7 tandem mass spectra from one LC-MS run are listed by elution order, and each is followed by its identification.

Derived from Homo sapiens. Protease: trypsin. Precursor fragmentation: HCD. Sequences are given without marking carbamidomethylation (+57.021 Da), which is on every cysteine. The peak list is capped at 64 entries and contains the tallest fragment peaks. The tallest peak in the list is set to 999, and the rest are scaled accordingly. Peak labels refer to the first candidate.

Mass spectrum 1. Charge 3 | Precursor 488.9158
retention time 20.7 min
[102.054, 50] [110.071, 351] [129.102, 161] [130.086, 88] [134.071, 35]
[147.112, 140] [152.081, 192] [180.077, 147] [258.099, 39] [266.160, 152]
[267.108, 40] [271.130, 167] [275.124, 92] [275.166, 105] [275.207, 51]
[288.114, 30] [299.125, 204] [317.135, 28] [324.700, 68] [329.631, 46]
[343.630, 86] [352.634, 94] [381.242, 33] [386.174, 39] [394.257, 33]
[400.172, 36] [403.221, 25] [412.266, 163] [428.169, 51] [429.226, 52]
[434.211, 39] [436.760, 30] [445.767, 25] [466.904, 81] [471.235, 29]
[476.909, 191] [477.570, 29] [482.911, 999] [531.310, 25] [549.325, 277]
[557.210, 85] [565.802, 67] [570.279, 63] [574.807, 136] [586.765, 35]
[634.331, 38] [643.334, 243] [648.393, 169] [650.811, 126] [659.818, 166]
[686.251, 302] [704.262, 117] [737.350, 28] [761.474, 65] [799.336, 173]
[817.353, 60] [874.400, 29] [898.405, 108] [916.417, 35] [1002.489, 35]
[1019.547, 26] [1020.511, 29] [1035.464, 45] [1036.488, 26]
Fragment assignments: y1+ +K at 147.112, y2+ +K at 275.207, y3+ +H at 412.266, y4+ +H at 549.325, y4++ at 275.166, y5+ +V at 648.393, y5++ at 324.700, y6+ +I at 761.474, y6++ at 381.242, y7++ +E at 445.767, y9++ +EE at 574.807, y10++ +H at 643.334, y10+++ at 429.226, b1+ +[Acetyl]-H at 180.077, b2+ +H at 317.135, b4++ +EE at 288.114, b5+ +E at 704.262, b5++ at 352.634, b6+ +I at 817.353, b7+ +V at 916.417, b10++ +HHK at 659.818, y1-H2O+ at 129.102, y1-NH3+ at 130.086, y3-H2O+ at 394.257, y4-H2O+ at 531.310, y7-H2O++ at 436.760, y9-H2O++ at 565.802, y10-H2O++ at 634.331, b2-H2O+ at 299.125, b3-H2O+ at 428.169, b4-H2O+ at 557.210, b5-H2O+ at 686.251, b5-H2O++ at 343.630, b6-H2O+ at 799.336, b6-H2O++ at 400.172, b7-H2O+ at 898.405, b8-H2O+ at 1035.464, b9-H2O++ at 586.765, b10-H2O++ at 650.811, a1+ at 152.081, p-H2O+++ at 482.911, HK internal at 266.160, HE internal at 267.108, HH internal at 275.124, HHK internal at 403.221, immonium E at 102.054, immonium H at 110.071
Suggested sequence: [Acetyl]-HHEEEIVHHKK
Posterior probability: 99%
PTMs: acetylation on the N-terminus | Molecular formula: C64H97N21O19 | Precursor mass error: -0.9 ppm | Share of listed intensity explained: 86% | Neutral mass: 1463.726 Da

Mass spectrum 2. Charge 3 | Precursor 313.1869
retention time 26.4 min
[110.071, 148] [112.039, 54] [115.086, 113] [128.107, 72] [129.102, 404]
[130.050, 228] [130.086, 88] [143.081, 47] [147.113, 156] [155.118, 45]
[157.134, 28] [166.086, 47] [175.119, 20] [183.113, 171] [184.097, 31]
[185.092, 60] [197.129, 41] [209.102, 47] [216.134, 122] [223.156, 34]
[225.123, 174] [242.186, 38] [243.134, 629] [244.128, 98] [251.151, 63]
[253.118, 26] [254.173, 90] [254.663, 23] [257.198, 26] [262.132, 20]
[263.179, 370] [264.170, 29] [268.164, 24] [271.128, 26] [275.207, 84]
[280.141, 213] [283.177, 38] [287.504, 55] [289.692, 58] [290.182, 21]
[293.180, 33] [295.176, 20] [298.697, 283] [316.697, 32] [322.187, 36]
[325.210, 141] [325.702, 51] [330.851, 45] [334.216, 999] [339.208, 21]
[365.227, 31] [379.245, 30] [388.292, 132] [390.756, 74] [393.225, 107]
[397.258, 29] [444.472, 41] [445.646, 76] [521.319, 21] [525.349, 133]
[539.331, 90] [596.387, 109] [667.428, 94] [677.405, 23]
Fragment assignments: y1+ +K at 147.113, y2+ +K at 275.207, y3+ +I at 388.292, y4+ +H at 525.349, y4++ at 263.179, y5+ +A at 596.387, y5++ at 298.697, y6+ +A at 667.428, y6++ at 334.216, y7++ +I at 390.756, b2+ +[Acetyl]-DI at 271.128, y1-H2O+ at 129.102, y1-NH3+ at 130.086, y2-H2O+ at 257.198, y4-NH3++ at 254.663, y5-NH3++ at 290.182, y6-NH3++ at 325.702, b2-H2O+ at 253.118, a1+ at 130.050, a2+ at 243.134, AA-CO internal at 115.086, AA internal at 143.081, AH internal at 209.102, HI-CO internal at 223.156, IK internal at 242.186, HI internal at 251.151, AAH internal at 280.141, AHI internal at 322.187, HIK internal at 379.245, IAAH internal at 393.225, immonium H at 110.071
Suggested sequence: [Acetyl]-DIAAHIKK
Posterior probability: 99%
PTMs: acetylation on the N-terminus | Molecular formula: C42H72N12O12 | Precursor mass error: -0.4 ppm | Share of listed intensity explained: 72% | Neutral mass: 936.539 Da

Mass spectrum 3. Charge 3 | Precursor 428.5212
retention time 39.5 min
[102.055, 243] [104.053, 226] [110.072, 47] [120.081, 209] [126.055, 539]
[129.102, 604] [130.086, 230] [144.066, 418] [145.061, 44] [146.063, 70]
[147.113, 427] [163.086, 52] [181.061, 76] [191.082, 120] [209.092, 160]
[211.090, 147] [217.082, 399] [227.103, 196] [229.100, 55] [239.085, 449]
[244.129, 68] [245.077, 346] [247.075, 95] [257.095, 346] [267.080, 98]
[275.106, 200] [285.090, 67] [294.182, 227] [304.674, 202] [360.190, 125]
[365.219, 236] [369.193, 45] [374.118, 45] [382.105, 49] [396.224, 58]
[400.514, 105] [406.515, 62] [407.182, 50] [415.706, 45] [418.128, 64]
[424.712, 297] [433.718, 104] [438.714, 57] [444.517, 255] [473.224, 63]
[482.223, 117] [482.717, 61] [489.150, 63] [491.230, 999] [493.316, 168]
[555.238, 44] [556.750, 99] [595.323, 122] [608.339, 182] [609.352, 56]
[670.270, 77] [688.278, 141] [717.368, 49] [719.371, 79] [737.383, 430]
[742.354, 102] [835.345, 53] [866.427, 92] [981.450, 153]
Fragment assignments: y1+ +K at 147.113, y2+ +F at 294.182, y3+ +A at 365.219, y4+ +K at 493.316, y5+ +D at 608.339, y5++ at 304.674, y6+ +E at 737.383, y6++ at 369.193, y7+ +E at 866.427, y7++ at 433.718, y8+ +D at 981.450, y8++ at 491.230, y9++ +M at 556.750, b3+ +[Acetyl]-EMD at 418.128, y1-H2O+ at 129.102, y1-NH3+ at 130.086, y6-H2O+ at 719.371, y6-H2O++ at 360.190, y7-H2O++ at 424.712, y8-H2O++ at 482.223, y8-NH3++ at 482.717, b2-H2O+ at 285.090, a1+ at 144.066, a2+ at 275.106, DE-CO internal at 217.082, DK internal at 244.129, DE internal at 245.077, MD internal at 247.075, DEE internal at 374.118, DEED internal at 489.150, immonium E at 102.055, immonium M at 104.053, immonium F at 120.081
Suggested sequence: [Acetyl]-EMDEEDKAFK
Posterior probability: 99%
PTMs: acetylation on the N-terminus | Molecular formula: C54H82N12O22S | Precursor mass error: +2.4 ppm | Share of listed intensity explained: 66% | Neutral mass: 1282.542 Da

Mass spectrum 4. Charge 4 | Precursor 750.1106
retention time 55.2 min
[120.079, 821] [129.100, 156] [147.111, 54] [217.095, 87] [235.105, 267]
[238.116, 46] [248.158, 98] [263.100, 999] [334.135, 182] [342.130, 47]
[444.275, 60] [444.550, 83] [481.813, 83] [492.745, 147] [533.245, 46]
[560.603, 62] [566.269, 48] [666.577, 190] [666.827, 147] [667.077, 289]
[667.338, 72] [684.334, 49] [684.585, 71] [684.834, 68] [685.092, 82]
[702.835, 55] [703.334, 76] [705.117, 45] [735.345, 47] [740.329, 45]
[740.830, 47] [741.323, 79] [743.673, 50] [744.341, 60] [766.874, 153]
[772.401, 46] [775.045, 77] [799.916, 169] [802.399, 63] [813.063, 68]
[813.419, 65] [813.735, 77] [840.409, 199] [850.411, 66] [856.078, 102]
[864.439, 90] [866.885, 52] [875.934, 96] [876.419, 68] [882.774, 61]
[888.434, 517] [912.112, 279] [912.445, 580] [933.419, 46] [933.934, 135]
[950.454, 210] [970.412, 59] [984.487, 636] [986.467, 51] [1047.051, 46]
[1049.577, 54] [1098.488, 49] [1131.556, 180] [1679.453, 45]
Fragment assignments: y1+ +K at 147.111, y2+ +T at 248.158, y4+ +PV at 444.275, y9+ at 984.487, y9++ at 492.745, y10+ +F at 1131.556, y14++ at 799.916, y15++ +E at 864.439, y21+++ at 813.063, y22+++ +E at 856.078, y23+++ +P at 888.434, y23++++ at 666.577, y24+++ +A at 912.112, y24++++ at 684.334, y25+++ +D at 950.454, b2+ +FD at 263.100, b3+ +A at 334.135, y1-H2O+ at 129.100, a2+ at 235.105, immonium F at 120.079, y23++++ 13C at 666.827, y23++++ 13C2 at 667.077, y24++++ 13C at 684.585, y24++++ 13C2 at 684.834, y24+++ 13C at 912.445
Suggested sequence: FDAPEDSHLEKEPLEKFPDDVNPVTK picked at isotope +1
Posterior probability: 90%
PTMs: none | Molecular formula: C134H202N32O46 | Share of listed intensity explained: 71% | Neutral mass: 2996.413 Da (M+1 peak)

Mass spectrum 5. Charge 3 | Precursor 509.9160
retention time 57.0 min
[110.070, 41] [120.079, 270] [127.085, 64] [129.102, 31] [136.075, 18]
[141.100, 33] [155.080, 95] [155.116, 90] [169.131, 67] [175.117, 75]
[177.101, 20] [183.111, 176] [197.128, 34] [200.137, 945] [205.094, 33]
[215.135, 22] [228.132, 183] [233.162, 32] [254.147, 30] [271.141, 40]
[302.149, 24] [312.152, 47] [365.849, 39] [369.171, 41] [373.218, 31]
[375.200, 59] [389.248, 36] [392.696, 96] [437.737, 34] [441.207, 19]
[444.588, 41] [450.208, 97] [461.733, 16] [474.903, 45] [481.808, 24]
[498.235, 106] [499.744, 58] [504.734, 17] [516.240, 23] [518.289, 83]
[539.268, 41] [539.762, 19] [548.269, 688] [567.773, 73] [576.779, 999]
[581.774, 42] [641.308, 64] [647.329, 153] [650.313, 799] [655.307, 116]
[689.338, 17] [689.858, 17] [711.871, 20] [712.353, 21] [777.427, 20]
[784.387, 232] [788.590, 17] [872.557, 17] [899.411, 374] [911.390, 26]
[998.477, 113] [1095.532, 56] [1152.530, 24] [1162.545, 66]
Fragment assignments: y1+ +R at 175.117, y3+ +LT at 389.248, y4+ +E at 518.289, y5+ +E at 647.329, y6+ +H at 784.387, y6++ at 392.696, y7+ +D at 899.411, y7++ at 450.208, y8+ +V at 998.477, y8++ at 499.744, y9+ +P at 1095.532, y9++ at 548.269, y10++ +G at 576.779, y11++ +F at 650.313, b2+ +NL at 228.132, b3+ +F at 375.200, y7-H2O++ at 441.207, y9-H2O++ at 539.268, y10-H2O++ at 567.773, y11-H2O++ at 641.308, a2+ at 200.137, GP-CO internal at 127.085, GP internal at 155.080, PV-CO internal at 169.131, FG-CO internal at 177.101, PV internal at 197.128, FG internal at 205.094, LT internal at 215.135, GPV internal at 254.147, FGP internal at 302.149, PVD internal at 312.152, GPVD internal at 369.171, immonium H at 110.070, immonium F at 120.079
Suggested sequence: NLFGPVDHEELTR picked at isotope +1
Posterior probability: 90%
PTMs: none | Molecular formula: C67H103N19O22 | Share of listed intensity explained: 83% | Neutral mass: 1526.726 Da (M+1 peak)

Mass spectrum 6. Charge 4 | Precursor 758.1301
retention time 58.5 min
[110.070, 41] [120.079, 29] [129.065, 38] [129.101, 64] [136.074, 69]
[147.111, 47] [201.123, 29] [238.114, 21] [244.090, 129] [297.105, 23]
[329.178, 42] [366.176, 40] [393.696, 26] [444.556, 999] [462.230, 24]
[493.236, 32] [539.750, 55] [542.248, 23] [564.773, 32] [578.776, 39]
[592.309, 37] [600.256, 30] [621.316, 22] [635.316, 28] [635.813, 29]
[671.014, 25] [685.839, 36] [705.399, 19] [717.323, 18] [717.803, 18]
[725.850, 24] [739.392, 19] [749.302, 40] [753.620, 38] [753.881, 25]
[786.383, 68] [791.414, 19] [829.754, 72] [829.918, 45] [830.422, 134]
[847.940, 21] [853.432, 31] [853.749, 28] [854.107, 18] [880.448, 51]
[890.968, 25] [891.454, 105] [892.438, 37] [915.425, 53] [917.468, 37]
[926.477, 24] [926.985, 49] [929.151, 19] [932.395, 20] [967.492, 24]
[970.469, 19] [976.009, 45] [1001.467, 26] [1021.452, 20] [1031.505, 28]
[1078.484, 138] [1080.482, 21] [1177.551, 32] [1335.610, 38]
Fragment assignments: y1+ +K at 147.111, y4+ +SCV at 493.236, y5+ +V at 592.309, y7+ +GH at 786.383, y7++ at 393.696, y8+ +E at 915.425, y9+ +Y at 1078.484, y9++ at 539.750, y10+ +V at 1177.551, y12+ +SA at 1335.610, y15++ +PLL at 829.918, y16++ +T at 880.448, y22+++ at 829.754, y23+++ +A at 853.432, y24+++ +N at 891.454, y25+++ +I at 929.151, y26+++ +D at 967.492, b2+ +GA at 129.065, b3+ +D at 244.090, b6+ +INA at 542.248, b11++ at 578.776, b12++ +I at 635.316, b13++ +T at 685.839, b17++ at 890.968, b18++ +A at 926.477, b19++ +V at 976.009, y1-H2O+ at 129.101, y4-H2O++ at 238.114, b10-H2O+ at 1001.467, b14-NH3++ at 725.850, b18-H2O++ at 917.468, p-NH3++++ at 753.620, LS internal at 201.123, immonium H at 110.070, immonium Y at 136.074, b12++ 13C at 635.813, y15++ 13C at 830.422, b18++ 13C at 926.985
Suggested sequence: GADINAPDKHHITPLLSAVYEGHVSCVK picked at isotope +1
Posterior probability: 90%
PTMs: only the fixed ones | Molecular formula: C133H210N38O41S | Share of listed intensity explained: 53% | Neutral mass: 3028.491 Da (M+1 peak)

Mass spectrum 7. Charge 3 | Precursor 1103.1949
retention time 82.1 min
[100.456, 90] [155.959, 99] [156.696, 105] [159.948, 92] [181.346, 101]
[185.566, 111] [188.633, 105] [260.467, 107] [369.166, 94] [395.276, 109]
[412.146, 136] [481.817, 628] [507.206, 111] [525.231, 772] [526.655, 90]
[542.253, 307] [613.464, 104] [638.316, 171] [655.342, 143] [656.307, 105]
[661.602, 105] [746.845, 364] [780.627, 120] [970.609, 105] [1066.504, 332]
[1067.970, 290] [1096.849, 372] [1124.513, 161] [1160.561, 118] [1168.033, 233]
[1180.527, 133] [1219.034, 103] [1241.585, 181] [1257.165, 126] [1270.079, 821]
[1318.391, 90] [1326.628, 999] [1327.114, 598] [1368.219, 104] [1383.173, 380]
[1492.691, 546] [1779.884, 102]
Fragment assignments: y9+ at 1066.504, y10+ +N at 1180.527, y13+ +PSQ at 1492.691, y13++ at 746.845, y20++ at 1067.970, y21++ +I at 1124.513, y22++ +S at 1168.033, y23++ +F at 1241.585, y24++ +G at 1270.079, y25++ +L at 1326.628, y26++ +I at 1383.173, b5+ at 542.253, b6+ +I at 655.342, b4-NH3+ at 412.146, b5-NH3+ at 525.231, b6-NH3+ at 638.316, p-H2O+++ at 1096.849
Suggested sequence: QGENLILGFSIGGGIDQDPSQNPFSEDKTDK picked at isotope +1
Posterior probability: 90%
PTMs: none | Molecular formula: C142H220N38O53 | Share of listed intensity explained: 64% | Neutral mass: 3306.563 Da (M+1 peak)